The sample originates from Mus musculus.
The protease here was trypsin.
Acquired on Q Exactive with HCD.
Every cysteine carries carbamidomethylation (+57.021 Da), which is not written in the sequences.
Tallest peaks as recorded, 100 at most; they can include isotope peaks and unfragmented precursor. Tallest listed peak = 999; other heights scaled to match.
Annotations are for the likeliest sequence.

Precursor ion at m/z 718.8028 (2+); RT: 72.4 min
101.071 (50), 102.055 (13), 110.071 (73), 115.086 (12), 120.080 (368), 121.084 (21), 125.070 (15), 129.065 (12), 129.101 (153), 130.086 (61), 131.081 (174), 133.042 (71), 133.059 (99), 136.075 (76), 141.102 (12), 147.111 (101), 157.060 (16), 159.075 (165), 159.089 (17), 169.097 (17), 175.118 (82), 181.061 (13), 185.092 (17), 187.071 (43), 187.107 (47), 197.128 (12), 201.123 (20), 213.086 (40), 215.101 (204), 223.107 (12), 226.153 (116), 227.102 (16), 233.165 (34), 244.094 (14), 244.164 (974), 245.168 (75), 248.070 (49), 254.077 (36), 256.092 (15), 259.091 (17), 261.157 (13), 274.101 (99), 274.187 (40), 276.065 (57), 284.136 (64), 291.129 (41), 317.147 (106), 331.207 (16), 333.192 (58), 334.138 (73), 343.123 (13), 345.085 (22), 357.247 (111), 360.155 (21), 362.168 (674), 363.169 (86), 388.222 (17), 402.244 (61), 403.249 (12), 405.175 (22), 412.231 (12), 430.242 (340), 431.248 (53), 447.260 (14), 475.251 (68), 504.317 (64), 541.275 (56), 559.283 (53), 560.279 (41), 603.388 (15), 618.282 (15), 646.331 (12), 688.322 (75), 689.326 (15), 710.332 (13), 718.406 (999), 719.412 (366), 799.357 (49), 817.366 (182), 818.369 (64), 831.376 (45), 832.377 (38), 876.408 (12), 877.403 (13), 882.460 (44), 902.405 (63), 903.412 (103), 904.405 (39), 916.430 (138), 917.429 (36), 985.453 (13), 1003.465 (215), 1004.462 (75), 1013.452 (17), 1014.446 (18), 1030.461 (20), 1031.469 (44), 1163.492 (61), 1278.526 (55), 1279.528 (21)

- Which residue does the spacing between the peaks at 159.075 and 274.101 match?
  The spacing comes out at 115.026. That corresponds to aspartate (D), residue mass 115.027.

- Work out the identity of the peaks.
  147.111 [y1 +K]; 333.192 [y2 +W]; 430.242 [y3 +P]; 559.283 [y4 +E]; 688.322 [y5 +E]; 817.366 [y6 +E]; 916.430 [y7 +V]; 1003.465 [y8 +S]; 1163.492 [y9 +C]; 1278.526 [y10 +D]; 159.075 [b2 +SA]; 274.101 [b3 +D]; 129.101 [y1-H2O]; 130.086 [y1-NH3]; 412.231 [y3-H2O]; 541.275 [y4-H2O]; 799.357 [y6-H2O]; 985.453 [y8-H2O]; 256.092 [b3-H2O]; 131.081 [a2]; 102.055 [imm. E]; 133.042 [imm. C(cam)]; 159.089 [imm. W]; 431.248 [y3+i]; 689.326 [y5+i]; 818.369 [y6+i]; 917.429 [y7+i]; 1004.462 [y8+i]; 1279.528 [y10+i]

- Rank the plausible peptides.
  SADCSVEEEPWK
Certainty: 99%

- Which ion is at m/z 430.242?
  m/z: 430.242 | Ion: y3 | Description: the last 3 residues (PWK), charge 1+